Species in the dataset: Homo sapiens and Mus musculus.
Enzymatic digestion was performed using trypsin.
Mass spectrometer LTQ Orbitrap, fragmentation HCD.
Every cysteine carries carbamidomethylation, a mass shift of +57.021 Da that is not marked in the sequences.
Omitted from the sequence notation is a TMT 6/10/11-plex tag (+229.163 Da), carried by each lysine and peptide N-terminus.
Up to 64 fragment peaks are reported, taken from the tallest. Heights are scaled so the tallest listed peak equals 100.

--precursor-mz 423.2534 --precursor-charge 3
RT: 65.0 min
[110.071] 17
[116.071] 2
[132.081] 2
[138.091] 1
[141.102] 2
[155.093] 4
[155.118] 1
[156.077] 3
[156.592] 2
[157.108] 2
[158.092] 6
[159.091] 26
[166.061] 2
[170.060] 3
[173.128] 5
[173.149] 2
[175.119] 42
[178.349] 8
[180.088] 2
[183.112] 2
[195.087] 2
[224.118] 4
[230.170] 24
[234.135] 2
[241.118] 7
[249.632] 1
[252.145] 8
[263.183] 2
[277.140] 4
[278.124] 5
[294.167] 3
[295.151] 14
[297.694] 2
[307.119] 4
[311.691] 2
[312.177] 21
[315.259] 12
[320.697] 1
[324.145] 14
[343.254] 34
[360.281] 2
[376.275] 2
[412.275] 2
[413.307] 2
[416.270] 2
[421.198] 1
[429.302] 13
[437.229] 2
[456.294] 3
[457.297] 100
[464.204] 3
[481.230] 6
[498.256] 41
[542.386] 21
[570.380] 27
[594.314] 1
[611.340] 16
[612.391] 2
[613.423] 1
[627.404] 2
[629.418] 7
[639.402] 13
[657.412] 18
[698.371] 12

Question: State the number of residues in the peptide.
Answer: Residue count: 8.

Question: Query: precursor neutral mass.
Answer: 1266.738 Da, the result of (m/z minus 1.00728) times 3.

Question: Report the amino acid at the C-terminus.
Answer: Arginine [R].

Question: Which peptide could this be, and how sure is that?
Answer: LNLSIWHR
Certainty: secure
Other candidates: none

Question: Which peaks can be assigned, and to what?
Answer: 175.119 y1, 312.177 y2, 156.592 y2(2+), 498.256 y3, 249.632 y3(2+), 611.340 y4, 698.371 y5, 343.254 b1, 457.297 b2, 570.380 b3, 657.412 b4, 157.108 y1-H2O, 158.092 y1-NH3, 294.167 y2-H2O, 295.151 y2-NH3, 481.230 y3-NH3, 241.118 y3-NH3(2+), 594.314 y4-NH3, 639.402 b4-H2O, 315.259 a1, 429.302 a2, 542.386 a3, 629.418 a4, 324.145 internal-WH, 437.229 internal-IWH, 110.071 immonium H, 159.091 immonium W, 230.170 cleaved tag

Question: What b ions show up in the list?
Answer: b1, b2, b3 and b4.

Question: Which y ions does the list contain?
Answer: y1, y2, y3, y4 and y5.

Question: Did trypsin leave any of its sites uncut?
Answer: No.